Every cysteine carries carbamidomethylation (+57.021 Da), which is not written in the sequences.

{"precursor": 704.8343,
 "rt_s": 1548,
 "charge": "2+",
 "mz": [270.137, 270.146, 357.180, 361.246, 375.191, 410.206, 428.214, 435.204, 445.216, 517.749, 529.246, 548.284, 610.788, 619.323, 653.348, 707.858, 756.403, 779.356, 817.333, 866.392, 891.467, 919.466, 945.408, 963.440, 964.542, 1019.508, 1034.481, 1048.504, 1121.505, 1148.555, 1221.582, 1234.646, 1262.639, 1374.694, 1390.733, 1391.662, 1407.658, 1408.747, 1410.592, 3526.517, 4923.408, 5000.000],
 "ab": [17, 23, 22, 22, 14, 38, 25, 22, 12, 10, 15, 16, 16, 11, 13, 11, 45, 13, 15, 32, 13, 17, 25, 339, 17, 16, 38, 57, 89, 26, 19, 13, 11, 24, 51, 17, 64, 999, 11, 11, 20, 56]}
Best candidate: STVSAPSCALCQK
Confidence in the match: 99%
Could also be: none found
Modified residues: only the fixed ones
Elemental formula: C56H97N17O21S2
Theoretical neutral mass: 1407.6486 Da
Precursor error: +3.8 ppm
Matched intensity: 29%
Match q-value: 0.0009
Neutral mass: 1407.654 Da
Peak labels: b3-H2O+ 270.146, b4-H2O+ 357.180, b4+ 375.191, b5-H2O+ 428.214, y3+ 435.204, y9++ 517.749, int PSCAL 529.246, y4+ 548.284, y11++ 610.788, y5+ 619.323, y6+ 779.356, y7+ 866.392, y8+ 963.440, y9+ 1034.481, y10+ 1121.505

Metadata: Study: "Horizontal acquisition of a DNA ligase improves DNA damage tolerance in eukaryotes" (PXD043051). organism=Adineta vaga. Conditions of this sample: material: whole animal soluble protein extract. Protease used: trypsin. Analysis was carried out on timsTOF Pro.